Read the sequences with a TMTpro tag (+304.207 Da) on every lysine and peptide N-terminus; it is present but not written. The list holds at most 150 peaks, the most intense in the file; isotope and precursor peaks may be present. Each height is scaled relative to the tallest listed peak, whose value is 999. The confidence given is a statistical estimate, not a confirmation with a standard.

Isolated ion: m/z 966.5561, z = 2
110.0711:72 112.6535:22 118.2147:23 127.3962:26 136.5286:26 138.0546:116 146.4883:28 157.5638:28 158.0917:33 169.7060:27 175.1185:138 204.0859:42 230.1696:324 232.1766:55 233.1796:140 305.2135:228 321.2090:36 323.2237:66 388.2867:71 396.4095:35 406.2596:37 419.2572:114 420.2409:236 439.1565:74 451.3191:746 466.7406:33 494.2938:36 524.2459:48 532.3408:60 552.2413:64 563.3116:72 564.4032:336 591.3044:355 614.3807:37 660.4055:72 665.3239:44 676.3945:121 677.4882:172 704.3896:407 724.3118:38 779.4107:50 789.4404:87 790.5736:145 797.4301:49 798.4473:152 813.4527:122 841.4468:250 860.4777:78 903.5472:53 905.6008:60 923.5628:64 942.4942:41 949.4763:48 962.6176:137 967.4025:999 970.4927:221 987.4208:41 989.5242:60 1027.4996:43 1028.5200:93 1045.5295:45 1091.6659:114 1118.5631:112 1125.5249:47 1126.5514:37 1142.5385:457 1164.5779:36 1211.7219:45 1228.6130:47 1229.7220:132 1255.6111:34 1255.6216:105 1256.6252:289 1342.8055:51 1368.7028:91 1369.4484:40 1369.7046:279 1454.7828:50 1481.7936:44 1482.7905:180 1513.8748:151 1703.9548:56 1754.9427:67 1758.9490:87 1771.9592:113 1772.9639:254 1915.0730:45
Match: DGNLHEGDIILK
Est. probability: 99%
Modified residues: only the fixed ones | Calculated monoisotopic mass: 1931.0973 Da | Share of listed intensity explained: 44% | Source protein: Tight junction protein 2 (Tjp2, Q9Z0U1) | Residues whose order the peaks leave open: G2-N3
What each peak is:
451.32 y(1)
564.40 y(2)
677.49 y(3)
790.57 y(4)
905.60 y(5)
962.62 y(6)
1091.67 y(7)
420.24 b(1)
591.30 b(3)
704.39 b(4)
841.45 b(5)
970.49 b(6)
1142.54 b(8)
1255.62 b(9)
1368.70 b(10)
1481.79 b(11)
563.31 a(3)
676.39 a(4)
813.45 a(5)
942.49 a(6)
439.16 internal HEGD
110.07 imm H
305.21 cleaved tag

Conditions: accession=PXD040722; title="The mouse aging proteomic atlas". Species sampled: Mus musculus. Sample conditions: strain: C57BL/6J; genotype: wild type; mixed in run: ages 6, 15, 24 and 30 months. Peptides were produced with trypsin as the protease. Instrument: Orbitrap Fusion Lumos.